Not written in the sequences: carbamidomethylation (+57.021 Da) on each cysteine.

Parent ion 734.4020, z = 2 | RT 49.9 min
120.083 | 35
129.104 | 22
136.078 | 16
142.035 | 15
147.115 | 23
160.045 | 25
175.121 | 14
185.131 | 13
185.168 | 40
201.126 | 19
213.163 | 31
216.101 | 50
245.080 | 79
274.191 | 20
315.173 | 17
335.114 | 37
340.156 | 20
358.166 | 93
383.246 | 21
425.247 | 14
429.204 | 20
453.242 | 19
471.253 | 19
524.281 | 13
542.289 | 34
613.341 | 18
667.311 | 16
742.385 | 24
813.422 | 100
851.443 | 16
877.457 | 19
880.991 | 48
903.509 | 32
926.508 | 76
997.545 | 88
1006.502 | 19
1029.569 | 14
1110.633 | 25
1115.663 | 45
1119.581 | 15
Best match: EDLLAIAETEHVK
Reliability: 0.99
Bond coverage: 9 of 12
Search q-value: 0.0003
Protein match: Glutamine synthetase (glnA, A0A1D2LWE1)
Protein positions: 6-18
Organism: Brochothrix thermosphacta
Neutral mass: 1466.789 Da
Annotation:
- 813.42: y7
- 358.17: b3
- 997.55: y9
- 245.08: b2
- 926.51: y8
- 542.29: b5
- 1110.63: y10
- 742.39: y6
- 147.12: y1
- 129.10: y1-H2O
- 383.25: y3
- 340.16: b3-H2O
- 471.25: b4
- 453.24: b4-H2O
- 613.34: y5
- 185.13: internal LA
- 524.28: b5-H2O

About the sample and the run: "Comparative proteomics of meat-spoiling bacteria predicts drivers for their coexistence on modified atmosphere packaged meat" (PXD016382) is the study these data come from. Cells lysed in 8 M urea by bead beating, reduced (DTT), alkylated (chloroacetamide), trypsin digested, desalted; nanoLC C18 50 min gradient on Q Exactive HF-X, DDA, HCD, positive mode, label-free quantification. Sample conditions: material: bacterial cells; medium: meat simulation medium; time: exponential growth phase. For digestion, trypsin was used. The instrument was Q Exactive HF-X, and the fragmentation method was HCD.